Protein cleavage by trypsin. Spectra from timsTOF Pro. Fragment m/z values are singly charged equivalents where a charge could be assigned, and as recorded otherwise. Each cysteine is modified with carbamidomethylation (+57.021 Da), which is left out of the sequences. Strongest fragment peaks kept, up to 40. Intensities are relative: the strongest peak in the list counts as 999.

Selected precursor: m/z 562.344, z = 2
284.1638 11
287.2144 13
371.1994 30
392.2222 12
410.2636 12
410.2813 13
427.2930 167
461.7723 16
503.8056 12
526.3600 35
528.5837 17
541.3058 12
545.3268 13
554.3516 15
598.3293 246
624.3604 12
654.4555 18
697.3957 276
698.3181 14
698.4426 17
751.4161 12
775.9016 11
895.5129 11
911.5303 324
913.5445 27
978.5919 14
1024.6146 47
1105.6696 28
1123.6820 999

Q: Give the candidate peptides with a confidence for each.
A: VIK(hib)VGVASHK
P(correct): 90%

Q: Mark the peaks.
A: y3 (371.20), b3-NH3 (410.26), b3 (427.29), y9-H2O²⁺ (503.81), b4 (526.36), y5 (541.31), y6 (598.33), y7 (697.40), y8 (911.53), y9 (1024.61), precursor (1123.68)

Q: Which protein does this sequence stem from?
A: Protein S100-A8 (S100a8, P27005), residues 75 to 84.

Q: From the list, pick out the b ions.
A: b3 and b4.